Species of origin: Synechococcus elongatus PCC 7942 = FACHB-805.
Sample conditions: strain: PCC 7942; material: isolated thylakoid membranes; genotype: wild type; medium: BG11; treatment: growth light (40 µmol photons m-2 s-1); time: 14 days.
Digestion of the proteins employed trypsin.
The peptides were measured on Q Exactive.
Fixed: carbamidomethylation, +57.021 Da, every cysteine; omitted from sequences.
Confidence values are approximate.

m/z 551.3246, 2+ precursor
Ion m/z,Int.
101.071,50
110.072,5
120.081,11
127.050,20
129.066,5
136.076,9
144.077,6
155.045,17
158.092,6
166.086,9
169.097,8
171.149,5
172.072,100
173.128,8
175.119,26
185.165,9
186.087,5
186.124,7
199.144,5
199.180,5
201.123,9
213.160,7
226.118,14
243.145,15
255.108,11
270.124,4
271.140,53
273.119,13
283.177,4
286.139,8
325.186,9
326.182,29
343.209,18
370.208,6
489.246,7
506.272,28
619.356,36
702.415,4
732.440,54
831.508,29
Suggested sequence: GNVVILYPAR (99%)
Formula: C51H84N14O13
Theoretical neutral mass: 1100.6342 Da
Precursor mass error: +0.4 ppm
Bond coverage: 7 of 9
What each peak is:
  136.076 Imm-Y
  144.077 a2
  155.045 b2-NH3
  158.092 y1-NH3
  169.097 PA internal
  171.149 VV-CO internal
  172.072 b2
  175.119 y1
  185.165 VI-CO internal
  199.144 VV internal
  213.160 VI internal
  243.145 a3
  271.140 b3
  326.182 y3-NH3
  343.209 y3
  370.208 b4
  489.246 y4-NH3
  506.272 y4
  619.356 y5
  732.440 y6
  831.508 y7